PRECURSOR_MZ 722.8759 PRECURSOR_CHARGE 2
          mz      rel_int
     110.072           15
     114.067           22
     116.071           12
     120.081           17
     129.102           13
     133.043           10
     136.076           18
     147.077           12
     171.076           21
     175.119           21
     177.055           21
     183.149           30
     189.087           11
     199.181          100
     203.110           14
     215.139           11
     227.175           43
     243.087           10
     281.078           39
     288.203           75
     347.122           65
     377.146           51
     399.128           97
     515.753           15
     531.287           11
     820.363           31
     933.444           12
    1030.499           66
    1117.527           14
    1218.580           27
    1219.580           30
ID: ILTSPLC(+57.02)EQDLR
Reliability: 99%
Mods: carbamidomethylation on C7 | Theoretical neutral mass: 1443.7392 Da | Precursor error: -1.3 ppm | Backbone bonds with an ion: 8 of 11 | Organism: Rattus norvegicus | Observed mass: 1443.737 Da | Order not fixed by the main ion series: C7-E8, Q9-D10
Ion assignments: y1 (175.12), y2 (288.20), y4 (531.29), y6 (820.36), y7 (933.44), y8 (1030.50), y8 2+ (515.75), y9 (1117.53), y10 (1218.58), b2 (227.18), a2 (199.18), internal-TS-H2O (171.08), internal-TS (189.09), internal-LT (215.14), C(cam) immonium (133.04), y10 13C (1219.58)

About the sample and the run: The sample was prepared from Rattus norvegicus. Sample conditions: method: nanoLC-MS/MS, data-dependent acquisition, label-free. Proteolysis was carried out with trypsin.